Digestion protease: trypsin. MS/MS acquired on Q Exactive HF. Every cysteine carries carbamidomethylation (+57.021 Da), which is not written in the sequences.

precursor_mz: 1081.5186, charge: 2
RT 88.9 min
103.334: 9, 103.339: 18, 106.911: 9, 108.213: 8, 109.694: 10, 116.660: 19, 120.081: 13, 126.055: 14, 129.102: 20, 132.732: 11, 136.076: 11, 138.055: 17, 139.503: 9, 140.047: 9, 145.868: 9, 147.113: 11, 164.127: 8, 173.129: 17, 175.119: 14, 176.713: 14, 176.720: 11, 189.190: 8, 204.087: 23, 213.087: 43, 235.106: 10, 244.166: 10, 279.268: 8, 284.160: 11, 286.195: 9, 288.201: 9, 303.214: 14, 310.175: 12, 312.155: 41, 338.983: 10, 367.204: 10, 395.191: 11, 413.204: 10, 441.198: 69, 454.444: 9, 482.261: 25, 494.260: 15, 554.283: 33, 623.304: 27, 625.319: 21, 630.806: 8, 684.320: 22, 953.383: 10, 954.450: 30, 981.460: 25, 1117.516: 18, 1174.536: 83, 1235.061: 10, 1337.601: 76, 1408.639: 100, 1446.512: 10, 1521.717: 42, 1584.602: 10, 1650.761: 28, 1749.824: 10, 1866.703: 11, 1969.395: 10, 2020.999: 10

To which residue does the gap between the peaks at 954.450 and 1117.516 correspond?
Gap: 163.066 | Match: tyrosine (Y) | Residue mass: 163.063

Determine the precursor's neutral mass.
The value is 2161.023 Da, the product of (m/z − 1.00728) and 2.

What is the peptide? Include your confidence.
SLPDVEIAYGYGNVSDTAYK
Probability correct: 99%

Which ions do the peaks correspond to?
129.10 [y1-H2O], 136.08 [immonium Y], 147.11 [y1], 173.13 [a2], 213.09 [int PD], 235.11 [int AY], 310.18 [y2], 312.16 [int PDV], 395.19 [b4-H2O], 413.20 [b4], 441.20 [int PDVE], 482.26 [y4], 494.26 [b5-H2O], 554.28 [int PDVEI], 623.30 [b6-H2O], 625.32 [int PDVEIA], 684.32 [y6], 954.45 [y9], 981.46 [y18++], 1117.52 [y10], 1174.54 [y11], 1337.60 [y12], 1408.64 [y13], 1521.72 [y14], 1650.76 [y15], 1749.82 [y16]

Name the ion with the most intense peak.
The ion at m/z 1408.639 is y13, corresponding to the last 13 residues (AYGYGNVSDTAYK), charge 1+.

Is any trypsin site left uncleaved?
It has none.